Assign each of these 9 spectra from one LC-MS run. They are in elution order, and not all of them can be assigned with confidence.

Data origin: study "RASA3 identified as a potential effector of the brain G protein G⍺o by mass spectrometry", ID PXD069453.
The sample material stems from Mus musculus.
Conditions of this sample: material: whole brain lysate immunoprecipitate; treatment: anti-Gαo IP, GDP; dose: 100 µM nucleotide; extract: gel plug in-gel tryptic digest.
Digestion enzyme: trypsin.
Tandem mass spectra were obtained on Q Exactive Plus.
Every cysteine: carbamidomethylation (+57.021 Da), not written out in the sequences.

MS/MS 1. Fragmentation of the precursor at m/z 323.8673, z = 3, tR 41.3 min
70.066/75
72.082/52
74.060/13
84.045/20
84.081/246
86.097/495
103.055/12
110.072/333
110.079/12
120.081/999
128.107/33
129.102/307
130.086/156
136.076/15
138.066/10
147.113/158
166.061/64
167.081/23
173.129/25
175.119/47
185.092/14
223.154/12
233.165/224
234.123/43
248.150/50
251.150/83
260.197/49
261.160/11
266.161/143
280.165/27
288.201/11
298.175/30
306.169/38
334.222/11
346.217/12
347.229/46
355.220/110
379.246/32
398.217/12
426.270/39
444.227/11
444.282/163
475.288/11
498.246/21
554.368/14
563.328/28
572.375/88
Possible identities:
1. FIHKPSLK (0.99)
Elemental formula: C47H76N12O10
Monoisotopic mass: 968.5807 Da
Matched intensity: 88%
From protein: Alpha-1,3/1,6-mannosyltransferase ALG2 (Alg2, Q9DBE8)
Labelled peaks: 147.11 (y1); 74.06 (y1++); 260.20 (y2); 347.23 (y3); 444.28 (y4); 572.38 (y5); 355.22 (y6++); 261.16 (b2); 398.22 (b3); 129.10 (y1-H2O); 130.09 (y1-NH3); 426.27 (y4-H2O); 554.37 (y5-H2O); 346.22 (y6-H2O++); 233.17 (a2); 167.08 (internal PS-H2O); 185.09 (internal PS); 223.15 (internal IH-CO); 251.15 (internal IH); 266.16 (internal HK); 280.17 (internal PSL-H2O); 298.18 (internal PSL); 379.25 (internal IHK); 70.07 (immonium P); 84.08 (immonium K-NH3); 86.10 (immonium L/I); 110.07 (immonium H); 120.08 (immonium F)

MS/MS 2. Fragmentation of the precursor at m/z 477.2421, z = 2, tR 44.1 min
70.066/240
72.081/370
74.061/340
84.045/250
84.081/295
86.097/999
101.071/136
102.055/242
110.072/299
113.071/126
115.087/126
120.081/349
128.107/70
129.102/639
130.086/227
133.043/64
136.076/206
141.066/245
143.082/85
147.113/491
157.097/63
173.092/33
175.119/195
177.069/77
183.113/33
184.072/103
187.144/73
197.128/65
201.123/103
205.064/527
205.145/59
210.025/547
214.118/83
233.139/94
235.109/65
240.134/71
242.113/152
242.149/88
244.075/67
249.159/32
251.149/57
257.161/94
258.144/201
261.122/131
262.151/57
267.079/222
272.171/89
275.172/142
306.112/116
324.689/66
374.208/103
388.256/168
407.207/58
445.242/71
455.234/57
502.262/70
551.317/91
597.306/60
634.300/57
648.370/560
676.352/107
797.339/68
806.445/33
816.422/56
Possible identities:
1. M(ox)GTPYLQK (0.99)
Elemental formula: C42H68N10O13S
Monoisotopic mass: 952.4688 Da
Matched intensity: 59%
From protein: Dynamin-1 (Dnm1, P39053)
Labelled peaks: 147.11 (y1); 275.17 (y2); 388.26 (y3); 551.32 (y4); 648.37 (y5); 324.69 (y5++); 806.45 (y7); 205.06 (b2); 306.11 (b3); 129.10 (y1-H2O); 130.09 (y1-NH3); 257.16 (y2-H2O); 258.14 (y2-NH3); 141.07 (b2-CH4SO); 242.11 (b3-CH4SO); 177.07 (a2); 445.24 (precursor-CH4SO++); 374.21 (internal PYL); 502.26 (internal PYLQ); 70.07 (immonium P); 74.06 (immonium T); 84.05 (immonium Q-NH3); 84.08 (immonium K-NH3); 86.10 (immonium L/I); 101.07 (immonium Q); 136.08 (immonium Y)

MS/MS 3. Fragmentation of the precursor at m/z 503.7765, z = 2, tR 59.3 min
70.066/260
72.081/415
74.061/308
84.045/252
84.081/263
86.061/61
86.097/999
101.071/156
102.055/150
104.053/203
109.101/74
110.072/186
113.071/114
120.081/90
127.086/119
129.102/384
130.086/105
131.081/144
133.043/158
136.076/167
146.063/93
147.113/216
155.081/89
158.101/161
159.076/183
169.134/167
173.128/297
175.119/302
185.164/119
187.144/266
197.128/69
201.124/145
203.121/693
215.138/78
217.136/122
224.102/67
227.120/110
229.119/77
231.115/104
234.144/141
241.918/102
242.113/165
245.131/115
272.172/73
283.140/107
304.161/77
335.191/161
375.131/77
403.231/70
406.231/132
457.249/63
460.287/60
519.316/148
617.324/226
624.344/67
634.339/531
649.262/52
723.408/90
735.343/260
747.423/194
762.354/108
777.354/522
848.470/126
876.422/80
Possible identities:
1. GTTLDLATSK (0.99)
Elemental formula: C42H75N11O17
Monoisotopic mass: 1005.5342 Da
Matched intensity: 36%
From protein: Protein deacetylase HDAC6 (Hdac6, Q9Z2V5)
Labelled peaks: 147.11 (y1); 234.14 (y2); 335.19 (y3); 406.23 (y4); 519.32 (y5); 634.34 (y6); 747.42 (y7); 848.47 (y8); 159.08 (b2); 129.10 (y1-H2O); 130.09 (y1-NH3); 242.11 (b3-H2O); 131.08 (a2); 74.06 (immonium T); 84.08 (immonium K-NH3); 86.10 (immonium L/I)

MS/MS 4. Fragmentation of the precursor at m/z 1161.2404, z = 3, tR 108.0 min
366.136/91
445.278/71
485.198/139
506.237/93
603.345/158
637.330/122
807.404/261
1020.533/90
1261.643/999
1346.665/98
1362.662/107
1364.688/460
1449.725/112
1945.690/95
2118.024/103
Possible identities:
1. DVHTALSTPGSGQLPGTNDLASTPGSGSSSVSAGLQK (0.60)
Labelled peaks: 445.28 (y4); 603.35 (y6); 1020.53 (y11); 1261.64 (y14); 1362.66 (y15); 1449.73 (y16); 2118.02 (y23); 637.33 (b6); 1364.69 (b14); 506.24 (b5-H2O); 807.40 (b8-H2O); 1346.67 (b14-H2O); 485.20 (internal PGTND)

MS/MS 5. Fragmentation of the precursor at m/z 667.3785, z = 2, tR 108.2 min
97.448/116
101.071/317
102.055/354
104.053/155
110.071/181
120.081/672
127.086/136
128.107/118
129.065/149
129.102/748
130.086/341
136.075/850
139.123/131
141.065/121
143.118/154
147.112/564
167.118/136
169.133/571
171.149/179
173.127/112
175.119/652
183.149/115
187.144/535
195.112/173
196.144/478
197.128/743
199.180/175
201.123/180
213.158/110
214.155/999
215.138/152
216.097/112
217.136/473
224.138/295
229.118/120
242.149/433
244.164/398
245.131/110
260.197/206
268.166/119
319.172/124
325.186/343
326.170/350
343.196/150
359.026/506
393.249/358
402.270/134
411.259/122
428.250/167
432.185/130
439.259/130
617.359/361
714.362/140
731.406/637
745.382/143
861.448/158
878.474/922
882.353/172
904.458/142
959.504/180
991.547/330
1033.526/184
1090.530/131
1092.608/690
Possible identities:
1. QLTIFNSQAAIK (0.99)
Elemental formula: C60H100N16O18
Monoisotopic mass: 1332.7402 Da
Matched intensity: 53%
Labelled peaks: 147.11 (y1); 260.20 (y2); 402.27 (y4); 617.36 (y6); 731.41 (y7); 878.47 (y8); 991.55 (y9); 1092.61 (y10); 242.15 (b2); 343.20 (b3); 129.10 (y1-H2O); 130.09 (y1-NH3); 861.45 (y8-NH3); 224.14 (b2-H2O); 325.19 (b3-H2O); 326.17 (b3-NH3); 439.26 (b4-NH3); 101.07 (a1); 214.16 (a2); 187.14 (internal LT-CO); 197.13 (internal LT-H2O); 215.14 (internal LT); 216.10 (internal SQ); 120.08 (immonium F)

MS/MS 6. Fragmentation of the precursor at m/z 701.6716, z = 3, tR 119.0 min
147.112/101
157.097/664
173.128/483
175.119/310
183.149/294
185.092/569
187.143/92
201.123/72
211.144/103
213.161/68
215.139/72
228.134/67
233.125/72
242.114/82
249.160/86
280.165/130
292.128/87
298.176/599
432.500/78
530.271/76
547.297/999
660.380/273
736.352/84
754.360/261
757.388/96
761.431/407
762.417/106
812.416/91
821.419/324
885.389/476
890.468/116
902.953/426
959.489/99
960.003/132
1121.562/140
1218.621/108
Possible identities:
1. EVHGISMMPGSSETLPAGFR (0.90)
Elemental formula: C90H143N25O29S2
Monoisotopic mass: 2101.9925 Da
Matched intensity: 49%
From protein: Liprin-alpha-2 (Ppfia2, Q8BSS9)
Labelled peaks: 175.12 (y1); 547.30 (y5); 660.38 (y6); 761.43 (y7); 890.47 (y8); 1121.56 (y11); 1218.62 (y12); 754.36 (b7); 885.39 (b8); 530.27 (y5-NH3); 959.49 (y9-H2O); 736.35 (b7-H2O); 201.12 (a2); 183.15 (internal LP-CO); 187.14 (internal TL-CO); 211.14 (internal LP); 215.14 (internal TL); 242.11 (internal PGS)

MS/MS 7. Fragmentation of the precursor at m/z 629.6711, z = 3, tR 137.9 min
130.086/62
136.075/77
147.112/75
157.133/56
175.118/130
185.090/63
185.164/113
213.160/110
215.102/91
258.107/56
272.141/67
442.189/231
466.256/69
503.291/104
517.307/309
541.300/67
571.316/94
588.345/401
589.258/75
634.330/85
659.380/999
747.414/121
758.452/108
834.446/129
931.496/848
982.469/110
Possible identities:
1. VLAEQPSAADFVAATLQR (0.90)
Elemental formula: C83H135N23O27
Monoisotopic mass: 1885.9898 Da
Matched intensity: 62%
From protein: Rho GTPase-activating protein 32 (Arhgap32, Q811P8)
Labelled peaks: 175.12 (y1); 517.31 (y4); 588.35 (y5); 659.38 (y6); 758.45 (y7); 213.16 (b2); 541.30 (b5); 982.47 (b10); 571.32 (y5-NH3); 185.16 (a2); 185.09 (internal PS); 258.11 (internal EQ); 442.19 (internal EQPS); 589.26 (internal PSAADF)

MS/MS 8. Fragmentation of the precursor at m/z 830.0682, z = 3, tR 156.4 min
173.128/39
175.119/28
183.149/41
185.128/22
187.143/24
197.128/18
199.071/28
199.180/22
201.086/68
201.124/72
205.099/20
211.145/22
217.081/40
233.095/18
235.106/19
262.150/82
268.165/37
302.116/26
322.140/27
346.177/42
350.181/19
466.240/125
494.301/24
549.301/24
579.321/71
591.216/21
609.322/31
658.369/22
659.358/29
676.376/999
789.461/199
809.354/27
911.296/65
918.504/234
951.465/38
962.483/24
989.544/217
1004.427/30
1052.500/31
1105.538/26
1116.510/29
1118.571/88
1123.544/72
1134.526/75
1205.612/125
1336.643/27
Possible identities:
1. LSYASAESLETMSEAELPLGFSR (0.99)
Elemental formula: C108H170N26O39S
Monoisotopic mass: 2487.1839 Da
Matched intensity: 82%
From protein: SRC kinase signaling inhibitor 1 (Srcin1, Q9QWI6)
Labelled peaks: 175.12 (y1); 262.15 (y2); 466.24 (y4); 579.32 (y5); 676.38 (y6); 789.46 (y7); 918.50 (y8); 989.54 (y9); 1118.57 (y10); 1205.61 (y11); 1336.64 (y12); 201.12 (b2); 658.37 (y6-H2O); 346.18 (b3-H2O); 1134.53 (b11-H2O); 173.13 (a2); 183.15 (internal LP-CO); 199.07 (internal ES-H2O); 201.09 (internal AE); 205.10 (internal TM-CO); 211.15 (internal LP); 217.08 (internal ES); 233.10 (internal TM); 235.11 (internal YA); 268.17 (internal PLG); 322.14 (internal SYA)

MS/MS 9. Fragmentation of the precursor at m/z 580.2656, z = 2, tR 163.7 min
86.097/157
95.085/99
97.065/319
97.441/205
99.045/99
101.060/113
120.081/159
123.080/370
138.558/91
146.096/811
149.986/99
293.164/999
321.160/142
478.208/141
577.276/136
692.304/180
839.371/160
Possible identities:
1. SSFNFECLR (0.60)
Labelled peaks: 577.28 (y4); 86.10 (immonium L/I); 120.08 (immonium F)